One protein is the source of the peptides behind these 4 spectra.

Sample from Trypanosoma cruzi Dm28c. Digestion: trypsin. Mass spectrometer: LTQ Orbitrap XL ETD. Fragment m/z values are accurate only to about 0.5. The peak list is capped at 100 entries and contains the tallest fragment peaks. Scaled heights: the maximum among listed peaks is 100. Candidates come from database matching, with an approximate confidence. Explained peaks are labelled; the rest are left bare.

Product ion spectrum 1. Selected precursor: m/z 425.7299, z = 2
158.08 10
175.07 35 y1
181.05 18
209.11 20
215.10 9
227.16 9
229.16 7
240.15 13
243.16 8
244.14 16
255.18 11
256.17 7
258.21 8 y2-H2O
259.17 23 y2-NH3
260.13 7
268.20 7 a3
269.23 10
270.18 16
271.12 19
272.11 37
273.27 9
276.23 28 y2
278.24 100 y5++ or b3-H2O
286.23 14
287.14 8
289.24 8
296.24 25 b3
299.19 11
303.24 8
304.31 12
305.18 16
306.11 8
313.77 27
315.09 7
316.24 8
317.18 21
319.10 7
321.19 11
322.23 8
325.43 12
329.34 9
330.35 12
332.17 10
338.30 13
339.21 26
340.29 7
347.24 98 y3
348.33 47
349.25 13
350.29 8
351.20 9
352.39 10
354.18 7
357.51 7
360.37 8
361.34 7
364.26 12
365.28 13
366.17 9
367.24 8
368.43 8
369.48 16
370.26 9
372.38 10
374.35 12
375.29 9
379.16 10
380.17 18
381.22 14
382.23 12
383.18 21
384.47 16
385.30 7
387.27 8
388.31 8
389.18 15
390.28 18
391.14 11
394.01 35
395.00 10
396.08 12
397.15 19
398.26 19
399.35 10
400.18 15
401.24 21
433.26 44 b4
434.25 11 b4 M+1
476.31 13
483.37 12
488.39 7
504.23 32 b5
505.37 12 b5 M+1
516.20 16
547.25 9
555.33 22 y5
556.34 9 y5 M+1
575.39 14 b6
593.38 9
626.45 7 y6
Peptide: [Gln->pyro-Glu]-QLAHAATR
Reliability: secure

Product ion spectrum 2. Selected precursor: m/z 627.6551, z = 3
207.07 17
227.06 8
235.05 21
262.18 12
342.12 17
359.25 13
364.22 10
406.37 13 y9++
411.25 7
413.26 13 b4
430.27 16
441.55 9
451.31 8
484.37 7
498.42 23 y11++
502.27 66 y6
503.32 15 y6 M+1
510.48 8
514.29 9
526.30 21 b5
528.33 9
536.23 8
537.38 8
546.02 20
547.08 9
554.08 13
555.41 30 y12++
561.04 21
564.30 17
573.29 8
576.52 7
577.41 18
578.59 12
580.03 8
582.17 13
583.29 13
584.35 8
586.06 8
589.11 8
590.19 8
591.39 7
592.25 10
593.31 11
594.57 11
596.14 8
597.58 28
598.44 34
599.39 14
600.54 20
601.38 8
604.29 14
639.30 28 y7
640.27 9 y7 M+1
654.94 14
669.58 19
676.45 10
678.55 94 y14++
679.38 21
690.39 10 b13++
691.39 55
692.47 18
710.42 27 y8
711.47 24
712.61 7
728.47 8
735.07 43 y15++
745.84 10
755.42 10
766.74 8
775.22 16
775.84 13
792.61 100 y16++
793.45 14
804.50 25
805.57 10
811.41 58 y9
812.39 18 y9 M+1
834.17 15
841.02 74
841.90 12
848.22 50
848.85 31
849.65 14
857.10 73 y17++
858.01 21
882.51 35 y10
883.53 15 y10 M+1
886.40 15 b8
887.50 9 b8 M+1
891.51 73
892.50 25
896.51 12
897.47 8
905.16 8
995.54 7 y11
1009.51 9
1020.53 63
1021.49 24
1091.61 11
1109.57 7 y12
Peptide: APEDLVFNLATAHPGSGGK
Reliability: secure

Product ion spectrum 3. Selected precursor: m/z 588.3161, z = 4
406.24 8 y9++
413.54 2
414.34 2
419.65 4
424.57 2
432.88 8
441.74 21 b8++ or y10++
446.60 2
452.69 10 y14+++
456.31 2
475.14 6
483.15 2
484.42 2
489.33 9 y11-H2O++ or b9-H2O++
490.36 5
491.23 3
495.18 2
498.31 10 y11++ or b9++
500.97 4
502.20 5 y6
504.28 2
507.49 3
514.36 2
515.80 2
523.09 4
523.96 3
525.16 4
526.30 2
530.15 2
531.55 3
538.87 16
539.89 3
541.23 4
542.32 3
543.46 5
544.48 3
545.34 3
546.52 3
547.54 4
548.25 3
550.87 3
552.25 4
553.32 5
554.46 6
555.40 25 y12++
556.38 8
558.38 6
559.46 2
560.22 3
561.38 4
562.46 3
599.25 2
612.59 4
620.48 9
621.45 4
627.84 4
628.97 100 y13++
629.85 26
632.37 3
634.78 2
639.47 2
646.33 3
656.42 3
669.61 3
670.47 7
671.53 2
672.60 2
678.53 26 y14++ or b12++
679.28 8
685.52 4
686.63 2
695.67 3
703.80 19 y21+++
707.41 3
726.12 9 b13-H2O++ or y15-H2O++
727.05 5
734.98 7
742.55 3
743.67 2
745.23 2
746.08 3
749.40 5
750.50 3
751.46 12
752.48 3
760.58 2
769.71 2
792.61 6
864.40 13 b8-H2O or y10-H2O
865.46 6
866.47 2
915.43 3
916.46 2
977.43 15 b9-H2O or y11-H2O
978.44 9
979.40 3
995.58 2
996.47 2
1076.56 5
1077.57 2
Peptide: ELVKAPEDLVFNLATAHPGSGGK
Reliability: secure

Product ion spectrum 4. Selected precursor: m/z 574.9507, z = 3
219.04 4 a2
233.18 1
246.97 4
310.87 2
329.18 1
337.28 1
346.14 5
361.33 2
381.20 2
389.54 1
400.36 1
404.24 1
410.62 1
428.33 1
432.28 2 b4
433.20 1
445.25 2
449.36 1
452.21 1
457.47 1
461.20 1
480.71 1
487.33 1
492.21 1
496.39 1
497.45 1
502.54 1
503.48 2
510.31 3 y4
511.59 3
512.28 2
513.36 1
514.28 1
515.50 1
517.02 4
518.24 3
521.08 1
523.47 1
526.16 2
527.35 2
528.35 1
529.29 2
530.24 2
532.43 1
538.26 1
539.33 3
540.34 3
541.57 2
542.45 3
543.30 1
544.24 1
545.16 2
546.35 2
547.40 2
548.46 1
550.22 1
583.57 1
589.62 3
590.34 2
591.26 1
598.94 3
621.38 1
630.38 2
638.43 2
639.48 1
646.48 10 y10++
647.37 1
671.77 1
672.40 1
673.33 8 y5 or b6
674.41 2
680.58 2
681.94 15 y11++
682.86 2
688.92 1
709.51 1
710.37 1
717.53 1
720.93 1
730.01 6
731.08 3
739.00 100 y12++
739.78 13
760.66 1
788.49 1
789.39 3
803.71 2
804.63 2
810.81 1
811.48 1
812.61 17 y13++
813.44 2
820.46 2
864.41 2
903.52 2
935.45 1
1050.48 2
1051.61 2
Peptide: VFNALKDDFYEFSK
Reliability: secure

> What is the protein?
Pumilio protein (TCDM_01096, V5BZN6).

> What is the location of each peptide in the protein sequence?
QLAHAATR (475-482), VFNALKDDFYEFSK (622-635), ELVKAPEDLVFNLATAHPGSGGK (788-810), APEDLVFNLATAHPGSGGK (792-810).

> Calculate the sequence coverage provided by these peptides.
45 of 827 residues covered (5%).